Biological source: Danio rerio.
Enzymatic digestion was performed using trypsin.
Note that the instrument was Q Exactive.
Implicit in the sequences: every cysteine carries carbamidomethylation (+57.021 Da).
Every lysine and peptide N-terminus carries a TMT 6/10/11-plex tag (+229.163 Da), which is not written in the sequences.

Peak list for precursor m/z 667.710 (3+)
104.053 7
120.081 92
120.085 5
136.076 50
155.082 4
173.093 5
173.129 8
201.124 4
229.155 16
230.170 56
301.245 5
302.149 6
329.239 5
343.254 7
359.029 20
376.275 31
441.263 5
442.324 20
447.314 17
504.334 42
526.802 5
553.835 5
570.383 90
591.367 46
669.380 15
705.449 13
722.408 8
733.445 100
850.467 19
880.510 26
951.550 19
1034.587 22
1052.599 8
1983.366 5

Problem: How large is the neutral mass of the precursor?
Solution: Mass (neutral) 2000.108 Da, computed as (m/z − 1.00728) × 3.

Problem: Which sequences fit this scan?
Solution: VIQYFATVGAMSGAK - high, 99%

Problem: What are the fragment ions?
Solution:
733.445,b4
120.081,imm F
570.383,b3
230.170,whole tag
136.076,imm Y
591.367,y4
504.334,y3
376.275,y1
880.510,b5
1034.587,b7-H2O
442.324,b2
850.467,y7
951.550,b6
447.314,y2
705.449,a4
722.408,y5
1052.599,b7
173.129,int. TV-CO
104.053,imm M
329.239,b1
173.093,int. AT
301.245,a1
155.082,int. AT-H2O
201.124,int. TV

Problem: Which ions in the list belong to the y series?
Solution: y1, y2, y3, y4, y5 and y7.

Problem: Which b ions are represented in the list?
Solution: b1, b2, b3, b4, b5, b6 and b7.